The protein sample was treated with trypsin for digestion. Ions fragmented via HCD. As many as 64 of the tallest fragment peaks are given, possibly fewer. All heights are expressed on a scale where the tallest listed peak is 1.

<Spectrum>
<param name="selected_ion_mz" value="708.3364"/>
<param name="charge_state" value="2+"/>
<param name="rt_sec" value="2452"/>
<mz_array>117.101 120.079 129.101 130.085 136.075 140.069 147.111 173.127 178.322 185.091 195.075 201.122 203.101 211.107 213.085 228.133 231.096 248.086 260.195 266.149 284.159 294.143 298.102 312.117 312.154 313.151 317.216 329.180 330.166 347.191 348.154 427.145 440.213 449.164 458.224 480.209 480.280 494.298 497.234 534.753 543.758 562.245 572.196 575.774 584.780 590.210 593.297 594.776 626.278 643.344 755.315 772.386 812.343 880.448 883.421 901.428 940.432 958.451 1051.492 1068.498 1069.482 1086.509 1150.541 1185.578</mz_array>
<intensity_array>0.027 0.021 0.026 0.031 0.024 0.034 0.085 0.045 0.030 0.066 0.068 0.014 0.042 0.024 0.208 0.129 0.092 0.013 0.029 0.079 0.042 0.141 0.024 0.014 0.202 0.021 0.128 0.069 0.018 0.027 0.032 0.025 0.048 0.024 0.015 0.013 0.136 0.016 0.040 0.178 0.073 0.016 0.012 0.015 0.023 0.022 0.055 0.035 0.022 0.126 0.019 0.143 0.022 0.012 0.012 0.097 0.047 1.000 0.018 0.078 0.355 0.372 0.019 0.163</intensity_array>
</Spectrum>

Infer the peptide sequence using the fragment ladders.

Taking the precursor at m/z 708.3364 with its charge of 2+, we get a neutral mass of 1414.658 Da.

Reading the y ions from the C-terminus, with water plus a proton (19.018) as the start:
y1 147.111: +128.093 = K
y2 260.195: +113.084 = L/I
y3 317.216: +57.021 = G
y4 480.280: +163.064 = Y
y5 643.344: +163.064 = Y
y6 772.386: +129.042 = E
y7 901.428: +129.042 = E
y8 958.451: +57.023 = G
y9 1086.509: +128.058 = Q
y10 1185.578: +99.069 = V
What remains between the final y ion and the whole peptide (MH+)? 230.09 = a gap that may be E + T (this step gives no order)

b ions: N-terminus first, starting mass one proton (1.007):
b2 231.096: +230.089 = a gap that may be E + T (this step gives no order)
b3 330.166: +99.070 = V
b4 458.224: +128.058 = Q

Together the steps give (230.089 Da)VQGEEYYGLK, with each open stretch written as its mass. Read L as L or I.

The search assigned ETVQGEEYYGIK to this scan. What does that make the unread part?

ET weighs 230.090, for the gap of 230.089.
The whole peptide comes to 1414.662 Da, against 1414.658 measured.

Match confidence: confident
Labelled peaks: y1+ (147.111), y2+ (260.195), y3+ (317.216), y4+ (480.280), y5+ (643.344), y6+ (772.386), y7+ (901.428), y8+ (958.451), y9+ (1086.509), y9++ (543.758), y10+ (1185.578), y10++ (593.297), b2+ (231.096), b3+ (330.166), b4+ (458.224), y1-H2O+ (129.101), y1-NH3+ (130.085), y7-H2O+ (883.421), y8-H2O+ (940.432), y9-H2O+ (1068.498), y9-NH3+ (1069.482), y9-H2O++ (534.753), y10-NH3++ (584.780), b2-H2O+ (213.085), b3-H2O+ (312.154), b4-H2O+ (440.213), b5-H2O+ (497.234), b6-H2O+ (626.278), b7-H2O+ (755.315), a2+ (203.101), internal TV-CO (173.127), internal TV (201.122), internal VQ (228.133), internal TVQ (329.180), imm. Y (136.075)